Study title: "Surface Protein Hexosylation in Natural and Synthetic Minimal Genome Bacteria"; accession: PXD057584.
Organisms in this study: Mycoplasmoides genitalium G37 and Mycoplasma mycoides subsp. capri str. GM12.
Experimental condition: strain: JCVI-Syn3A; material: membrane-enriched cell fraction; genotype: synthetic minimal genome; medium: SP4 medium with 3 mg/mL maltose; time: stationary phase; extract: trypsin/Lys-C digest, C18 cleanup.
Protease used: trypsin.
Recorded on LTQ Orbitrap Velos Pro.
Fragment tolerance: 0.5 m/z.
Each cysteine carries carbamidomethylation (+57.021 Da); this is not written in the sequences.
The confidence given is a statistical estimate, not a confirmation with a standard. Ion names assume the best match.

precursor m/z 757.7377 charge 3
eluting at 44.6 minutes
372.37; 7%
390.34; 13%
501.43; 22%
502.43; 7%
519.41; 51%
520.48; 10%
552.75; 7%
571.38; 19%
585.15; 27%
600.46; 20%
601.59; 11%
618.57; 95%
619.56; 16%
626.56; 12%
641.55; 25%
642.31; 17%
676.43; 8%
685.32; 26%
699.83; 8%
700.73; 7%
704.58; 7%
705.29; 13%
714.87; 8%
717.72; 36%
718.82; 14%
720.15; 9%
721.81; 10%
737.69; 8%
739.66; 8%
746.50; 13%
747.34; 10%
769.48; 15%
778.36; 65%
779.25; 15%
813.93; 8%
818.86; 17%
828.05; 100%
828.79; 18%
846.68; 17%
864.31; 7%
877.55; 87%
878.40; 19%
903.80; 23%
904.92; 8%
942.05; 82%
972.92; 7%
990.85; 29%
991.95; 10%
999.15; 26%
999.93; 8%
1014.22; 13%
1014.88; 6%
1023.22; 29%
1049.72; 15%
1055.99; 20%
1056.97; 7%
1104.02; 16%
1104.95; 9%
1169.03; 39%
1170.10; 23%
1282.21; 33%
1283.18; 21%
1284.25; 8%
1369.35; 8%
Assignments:
372.37	y3-18
390.34	y3
519.41	y4
520.48	y4+i
552.75	y10^2
585.15	b10^2
618.57	y5
619.56	y5+i
641.55	b11^2
685.32	b12^2
704.58	b13-18^2
717.72	y6
718.82	y6+i
720.15	y19^3
737.69	b7-18
778.36	b14^2
818.86	b15-18^2
828.79	y7-18
846.68	y7
903.80	y8
904.92	y8+i
972.92	y9-18
990.85	y9
991.95	y9+i
1055.99	b9
1056.97	b9+i
1104.02	y10
1104.95	y10+i
1169.03	b10
1170.10	b10+i
1282.21	b11
1283.18	b11+i
Suggested sequence: NIETLIAHYIISGEVVENTR
Posterior probability: 0.99
Modifications: none
Formula: C100H163N27O33
Theoretical neutral mass: 2270.1907 Da
Mass error: +0.3 ppm
Intensity explained: 53%
Backbone bonds with an ion: 10 of 19
Neutral mass: 2270.191 Da